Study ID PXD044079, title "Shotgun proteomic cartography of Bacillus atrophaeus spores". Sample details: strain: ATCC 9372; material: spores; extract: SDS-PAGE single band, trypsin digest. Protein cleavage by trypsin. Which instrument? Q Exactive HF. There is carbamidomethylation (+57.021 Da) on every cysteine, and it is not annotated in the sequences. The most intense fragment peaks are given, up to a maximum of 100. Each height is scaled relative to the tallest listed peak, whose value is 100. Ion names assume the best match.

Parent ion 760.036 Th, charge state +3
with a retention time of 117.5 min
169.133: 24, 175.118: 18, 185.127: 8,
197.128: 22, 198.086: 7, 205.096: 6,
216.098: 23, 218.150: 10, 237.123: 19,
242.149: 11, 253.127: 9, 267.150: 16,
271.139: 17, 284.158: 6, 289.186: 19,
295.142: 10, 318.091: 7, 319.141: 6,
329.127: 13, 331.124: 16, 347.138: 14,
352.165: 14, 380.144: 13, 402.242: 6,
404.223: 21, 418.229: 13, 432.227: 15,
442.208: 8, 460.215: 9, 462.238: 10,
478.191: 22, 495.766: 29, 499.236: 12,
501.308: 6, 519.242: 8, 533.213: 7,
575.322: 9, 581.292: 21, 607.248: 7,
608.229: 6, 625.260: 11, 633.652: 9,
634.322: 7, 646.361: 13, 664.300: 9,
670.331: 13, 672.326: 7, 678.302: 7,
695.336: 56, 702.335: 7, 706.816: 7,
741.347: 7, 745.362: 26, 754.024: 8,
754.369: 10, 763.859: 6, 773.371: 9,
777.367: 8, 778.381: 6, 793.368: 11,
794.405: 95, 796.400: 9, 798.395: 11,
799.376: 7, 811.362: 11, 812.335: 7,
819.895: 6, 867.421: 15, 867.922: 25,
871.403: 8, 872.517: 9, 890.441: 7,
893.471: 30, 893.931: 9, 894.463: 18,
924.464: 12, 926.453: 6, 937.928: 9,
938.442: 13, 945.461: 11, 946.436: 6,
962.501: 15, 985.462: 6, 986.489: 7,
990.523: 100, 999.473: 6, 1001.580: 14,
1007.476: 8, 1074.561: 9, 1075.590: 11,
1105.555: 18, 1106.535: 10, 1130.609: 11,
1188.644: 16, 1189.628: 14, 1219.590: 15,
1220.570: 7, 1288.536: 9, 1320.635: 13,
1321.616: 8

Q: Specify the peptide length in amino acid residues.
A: Residues: 21.

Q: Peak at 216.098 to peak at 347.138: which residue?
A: The gap is 131.040, which matches methionine (M), residue mass 131.040.

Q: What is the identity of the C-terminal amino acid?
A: K, lysine.

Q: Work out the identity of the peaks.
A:
ion	m/z
y2	218.150
y3	289.186
y4	418.229
y5	581.292
y6	695.336
y7	794.405
y8	893.471
y9	990.523
y9 2+	495.766
y10	1105.555
y11	1219.590
y12	1320.635
b3	216.098
b4	347.138
b5	460.215
y6-NH3	678.302
y7-NH3	777.367
y14-NH3 2+	799.376
b3-H2O	198.086
b4-H2O	329.127
b5-H2O	442.208
b6-H2O	499.236
b8-H2O	793.368
a4	319.141
a5	432.227
parent-H2O 3+	754.024
int PV-CO	169.133
int PV	197.128
int GF	205.096
int FF-CO	267.150
int FF	295.142
int TND	331.124
int GFF	352.165
int FTND	478.191

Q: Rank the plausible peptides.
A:
1) AGSMIGFFFTNDPVVNYEAAK - confident, 99%

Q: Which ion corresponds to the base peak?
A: m/z 990.523, ion y9, the last 9 residues (PVVNYEAAK), charge 1+.